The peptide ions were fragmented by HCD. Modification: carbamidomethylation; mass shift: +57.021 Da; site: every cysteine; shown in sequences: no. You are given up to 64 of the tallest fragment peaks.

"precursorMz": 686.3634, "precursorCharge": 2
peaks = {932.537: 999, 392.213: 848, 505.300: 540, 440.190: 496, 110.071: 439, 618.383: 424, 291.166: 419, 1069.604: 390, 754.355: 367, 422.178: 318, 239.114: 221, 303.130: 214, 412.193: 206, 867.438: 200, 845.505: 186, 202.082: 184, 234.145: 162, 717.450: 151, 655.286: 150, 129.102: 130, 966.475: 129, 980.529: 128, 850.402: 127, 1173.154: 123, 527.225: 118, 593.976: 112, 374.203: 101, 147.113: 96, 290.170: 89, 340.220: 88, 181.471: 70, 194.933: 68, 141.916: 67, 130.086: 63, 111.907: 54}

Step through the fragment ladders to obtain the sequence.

With m/z 686.3634 and charge 2+, the precursor has a neutral mass of 1370.712 Da.

y ions read from the C-terminal end; the starting point is water plus a proton (19.018):
y1 147.113: +128.095 = K
y2 234.145: +87.032 = S
y3 291.166: +57.021 = G
y4 392.213: +101.047 = T
y5 505.300: +113.087 = L/I
y6 618.383: +113.083 = L/I
y7 717.450: +99.067 = V
y8 845.505: +128.055 = Q
y9 932.537: +87.032 = S
y10 1069.604: +137.067 = H
MH+ exceeds the last y ion by 302.12, corresponding to an unresolved gap

From a start of one proton (1.007), the b ions read from the N-terminal end:
b2 202.082: +201.075 = possibly N + S (order not shown)
b3 303.130: +101.048 = T
b4 440.190: +137.060 = H
b5 527.225: +87.035 = S
b6 655.286: +128.061 = Q
b7 754.355: +99.069 = V
b8 867.438: +113.083 = L/I
b9 980.529: +113.091 = L/I

Result: {201.075}THSQVLLTGSK, incomplete where a mass is shown. Any L could be I.

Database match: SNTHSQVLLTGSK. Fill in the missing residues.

201.075 = SN (calculated 201.075)
Calculated mass 1370.715 Da; observed 1370.712 Da.

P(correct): 0.99
Peak labels:
y1	147.113
y2	234.145
y3	291.166
y4	392.213
y5	505.300
y6	618.383
y7	717.450
y8	845.505
y9	932.537
y10	1069.604
b2	202.082
b3	303.130
b4	440.190
b5	527.225
b6	655.286
b7	754.355
b8	867.438
b9	980.529
y1-H2O	129.102
y1-NH3	130.086
y4-H2O	374.203
b4-H2O	422.178
b8-NH3	850.402
a4	412.193
internal-TH	239.114
immonium H	110.071